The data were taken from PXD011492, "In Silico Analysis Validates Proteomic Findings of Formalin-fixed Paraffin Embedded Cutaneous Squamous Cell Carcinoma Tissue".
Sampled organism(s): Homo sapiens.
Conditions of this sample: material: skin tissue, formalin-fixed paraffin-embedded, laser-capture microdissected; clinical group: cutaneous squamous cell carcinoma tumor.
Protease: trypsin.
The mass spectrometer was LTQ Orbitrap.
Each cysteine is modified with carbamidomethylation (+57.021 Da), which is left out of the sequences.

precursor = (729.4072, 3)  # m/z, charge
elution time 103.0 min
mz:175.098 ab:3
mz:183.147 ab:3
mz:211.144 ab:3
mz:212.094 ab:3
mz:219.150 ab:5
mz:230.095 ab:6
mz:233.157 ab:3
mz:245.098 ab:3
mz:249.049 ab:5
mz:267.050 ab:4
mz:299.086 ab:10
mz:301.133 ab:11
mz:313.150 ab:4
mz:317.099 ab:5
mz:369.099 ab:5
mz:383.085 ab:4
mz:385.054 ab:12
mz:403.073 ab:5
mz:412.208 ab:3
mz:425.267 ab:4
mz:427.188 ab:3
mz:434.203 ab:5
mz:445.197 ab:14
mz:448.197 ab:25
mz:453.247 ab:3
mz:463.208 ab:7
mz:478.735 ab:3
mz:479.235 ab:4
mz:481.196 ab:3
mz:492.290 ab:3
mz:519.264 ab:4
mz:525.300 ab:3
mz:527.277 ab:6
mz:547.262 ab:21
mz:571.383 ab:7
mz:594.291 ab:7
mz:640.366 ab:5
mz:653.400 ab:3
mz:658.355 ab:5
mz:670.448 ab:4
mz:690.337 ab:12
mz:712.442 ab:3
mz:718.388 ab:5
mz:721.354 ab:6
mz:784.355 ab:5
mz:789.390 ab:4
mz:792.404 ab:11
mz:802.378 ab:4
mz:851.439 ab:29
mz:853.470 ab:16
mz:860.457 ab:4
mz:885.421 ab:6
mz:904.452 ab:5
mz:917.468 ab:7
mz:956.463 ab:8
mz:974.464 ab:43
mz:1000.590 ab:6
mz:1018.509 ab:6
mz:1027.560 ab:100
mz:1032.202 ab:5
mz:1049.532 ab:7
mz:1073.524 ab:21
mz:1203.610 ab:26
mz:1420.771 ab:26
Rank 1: YHFVPGTTAVLTQTVKPLTL
Probability correct: 0.90
Not ruled out: none in contention
PTMs: none | Theoretical neutral mass: 2185.2147 Da | From protein: Proteasome subunit beta type-10 (PSMB10, P40306) | Neutral mass: 2185.200 Da | Residues the ladder does not order: Y1-H2, P5-T7, T8-A9, T12-T14, K16-L20
Ions assigned:
mz:175.098 ab:3 unknown
mz:183.147 ab:3 unknown
mz:211.144 ab:3 unknown
mz:212.094 ab:3 unknown
mz:219.150 ab:5 unknown
mz:230.095 ab:6 unknown
mz:233.157 ab:3 unknown
mz:245.098 ab:3 unknown
mz:249.049 ab:5 unknown
mz:267.050 ab:4 unknown
mz:299.086 ab:10 unknown
mz:301.133 ab:11 b2
mz:313.150 ab:4 unknown
mz:317.099 ab:5 unknown
mz:369.099 ab:5 unknown
mz:383.085 ab:4 unknown
mz:385.054 ab:12 unknown
mz:403.073 ab:5 unknown
mz:412.208 ab:3 unknown
mz:425.267 ab:4 y4-H2O
mz:427.188 ab:3 unknown
mz:434.203 ab:5 unknown
mz:445.197 ab:14 unknown
mz:448.197 ab:25 b3
mz:453.247 ab:3 unknown
mz:463.208 ab:7 unknown
mz:478.735 ab:3 b9-H2O++
mz:479.235 ab:4 unknown
mz:481.196 ab:3 unknown
mz:492.290 ab:3 y9-NH3++
mz:519.264 ab:4 a4
mz:525.300 ab:3 unknown
mz:527.277 ab:6 internal-PGTTAV
mz:547.262 ab:21 b4
mz:571.383 ab:7 y5
mz:594.291 ab:7 unknown
mz:640.366 ab:5 unknown
mz:653.400 ab:3 unknown
mz:658.355 ab:5 unknown
mz:670.448 ab:4 y6
mz:690.337 ab:12 unknown
mz:712.442 ab:3 unknown
mz:718.388 ab:5 unknown
mz:721.354 ab:6 unknown
mz:784.355 ab:5 unknown
mz:789.390 ab:4 unknown
mz:792.404 ab:11 unknown
mz:802.378 ab:4 b7
mz:851.439 ab:29 unknown
mz:853.470 ab:16 unknown
mz:860.457 ab:4 unknown
mz:885.421 ab:6 b8-H2O
mz:904.452 ab:5 unknown
mz:917.468 ab:7 unknown
mz:956.463 ab:8 b9-H2O
mz:974.464 ab:43 b9
mz:1000.590 ab:6 y9
mz:1018.509 ab:6 unknown
mz:1027.560 ab:100 unknown
mz:1032.202 ab:5 unknown
mz:1049.532 ab:7 unknown
mz:1073.524 ab:21 b10
mz:1203.610 ab:26 unknown
mz:1420.771 ab:26 unknown